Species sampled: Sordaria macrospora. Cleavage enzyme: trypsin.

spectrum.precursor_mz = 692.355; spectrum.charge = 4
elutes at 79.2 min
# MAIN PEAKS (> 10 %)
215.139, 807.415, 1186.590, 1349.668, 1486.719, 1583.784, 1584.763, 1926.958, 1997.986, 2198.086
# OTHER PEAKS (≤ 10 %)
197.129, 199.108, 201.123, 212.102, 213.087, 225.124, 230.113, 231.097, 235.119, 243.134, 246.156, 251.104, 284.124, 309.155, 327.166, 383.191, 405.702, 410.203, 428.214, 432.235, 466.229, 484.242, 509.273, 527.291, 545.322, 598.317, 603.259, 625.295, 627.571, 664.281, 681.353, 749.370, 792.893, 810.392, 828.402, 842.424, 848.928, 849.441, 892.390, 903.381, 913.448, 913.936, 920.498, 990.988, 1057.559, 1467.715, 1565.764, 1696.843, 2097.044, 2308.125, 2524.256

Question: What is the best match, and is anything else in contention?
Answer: ELPTQTVATEIPHYEHLDFLWAR
ID confidence: firm

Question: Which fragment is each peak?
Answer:
1583.784	y12
1997.986	y16
215.139	a2
1349.668	y10
1486.719	y11
1926.958	y15
807.415	y6
2198.086	y18
1186.590	y9
2097.044	y17
1057.559	y8
235.119	int. PH
2524.256	y21
920.498	y7
2308.125	y19-H2O
309.155	int. PTQ-H2O
432.235	y3
327.166	int. PTQ
199.108	int. PT
230.113	int. TQ
428.214	int. PTQT
243.134	b2
545.322	y4
1565.764	y12-H2O
201.123	int. TV
913.448	y14++
848.928	y13++
212.102	int. TQ-H2O
231.097	int. TE
225.124	b2-H2O
1696.843	y13
246.156	y2
213.087	int. TE-H2O
664.281	int. PHYEH
990.988	y16-NH3++
598.317	int. PTQTVA